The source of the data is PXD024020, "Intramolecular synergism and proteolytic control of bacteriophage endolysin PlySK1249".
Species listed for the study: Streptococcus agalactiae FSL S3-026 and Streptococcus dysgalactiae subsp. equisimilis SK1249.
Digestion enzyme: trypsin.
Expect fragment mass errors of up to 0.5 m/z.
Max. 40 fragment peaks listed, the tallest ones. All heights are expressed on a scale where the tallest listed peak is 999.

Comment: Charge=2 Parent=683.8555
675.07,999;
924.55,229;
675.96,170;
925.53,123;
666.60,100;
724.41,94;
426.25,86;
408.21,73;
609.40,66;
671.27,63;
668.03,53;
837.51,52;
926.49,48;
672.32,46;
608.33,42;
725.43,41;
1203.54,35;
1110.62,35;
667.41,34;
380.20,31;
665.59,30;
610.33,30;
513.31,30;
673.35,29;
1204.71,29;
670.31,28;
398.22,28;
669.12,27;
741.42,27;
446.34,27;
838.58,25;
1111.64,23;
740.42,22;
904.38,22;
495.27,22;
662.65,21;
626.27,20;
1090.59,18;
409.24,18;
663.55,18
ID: QQSVSLDYWLK, very high
Formula: C63H95N15O19; Error: +2.6 ppm; Intensity explained: 70%; Bond coverage: 6 of 10; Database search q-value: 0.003
Ions assigned: 426.25 [b_4-NH3], 446.34 [y_3], 513.31 [b_5-NH3], 609.40 [y_4], 610.33 [y_4 13C], 626.27 [b_6-NH3], 675.07 [precursor-H2O++], 724.41 [y_5], 725.43 [y_5 13C], 740.42 [b_7-H2O], 741.42 [b_7-NH3], 837.51 [y_6], 838.58 [y_6 13C], 904.38 [b_8-NH3], 924.55 [y_7], 925.53 [y_7 13C], 1090.59 [b_9-NH3], 1110.62 [y_9], 1111.64 [y_9 13C], 1203.54 [b_10-NH3], 1204.71 [b_10-NH3 13C]